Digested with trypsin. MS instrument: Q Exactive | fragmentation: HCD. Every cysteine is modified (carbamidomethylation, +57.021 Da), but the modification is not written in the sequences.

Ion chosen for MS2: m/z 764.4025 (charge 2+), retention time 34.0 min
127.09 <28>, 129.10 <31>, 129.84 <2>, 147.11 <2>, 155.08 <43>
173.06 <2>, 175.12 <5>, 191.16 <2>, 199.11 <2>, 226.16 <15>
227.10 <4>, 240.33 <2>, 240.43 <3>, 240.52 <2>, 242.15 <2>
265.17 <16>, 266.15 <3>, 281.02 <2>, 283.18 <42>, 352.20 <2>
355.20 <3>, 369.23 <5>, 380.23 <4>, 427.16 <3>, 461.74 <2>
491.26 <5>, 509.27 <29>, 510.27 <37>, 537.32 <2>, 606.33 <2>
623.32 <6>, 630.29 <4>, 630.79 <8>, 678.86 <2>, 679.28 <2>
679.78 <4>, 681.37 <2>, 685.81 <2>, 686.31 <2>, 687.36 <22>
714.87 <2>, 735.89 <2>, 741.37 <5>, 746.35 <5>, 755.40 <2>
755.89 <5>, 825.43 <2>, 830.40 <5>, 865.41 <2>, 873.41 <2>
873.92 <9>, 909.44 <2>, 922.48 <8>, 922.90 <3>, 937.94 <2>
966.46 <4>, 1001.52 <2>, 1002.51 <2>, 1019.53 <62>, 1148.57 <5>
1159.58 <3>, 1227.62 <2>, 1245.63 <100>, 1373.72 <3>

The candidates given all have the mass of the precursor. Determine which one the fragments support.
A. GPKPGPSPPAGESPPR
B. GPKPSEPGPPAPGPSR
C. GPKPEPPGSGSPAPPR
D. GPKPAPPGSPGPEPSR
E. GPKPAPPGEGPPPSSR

Choice C (GPKPEPPGSGSPAPPR). Matching b and y ions: 12 for A, 11 for B, 21 for C, 10 for D and 10 for E.

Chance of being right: 0.99
What each peak is: y13 at 1245.63, y11 at 1019.53, b2 at 155.08, b3 at 283.18, y11²⁺ at 510.27, b5 at 509.27, a2 at 127.09, y14²⁺ at 687.36, b3-H2O at 265.17, internal-PK at 226.16, y10 at 922.48, y13²⁺ at 623.32, p-NH3²⁺ at 755.89, y1 at 175.12, y3 at 369.23, b5-H2O at 491.26, y12 at 1148.57, b4 at 380.23, internal-PE at 227.10, y14 at 1373.72, internal-KPE at 355.20, b3-NH3 at 266.15, b13 at 1159.58, y5 at 537.32, y10²⁺ at 461.74, b6 at 606.33, y9 at 825.43, y3-NH3 at 352.20, y13-H2O at 1227.62, y11-NH3 at 1002.51, y15²⁺ at 735.89, p-H2O²⁺ at 755.40, y7 at 681.37, y11-H2O at 1001.52, y14-NH3²⁺ at 678.86, internal-PE-CO at 199.11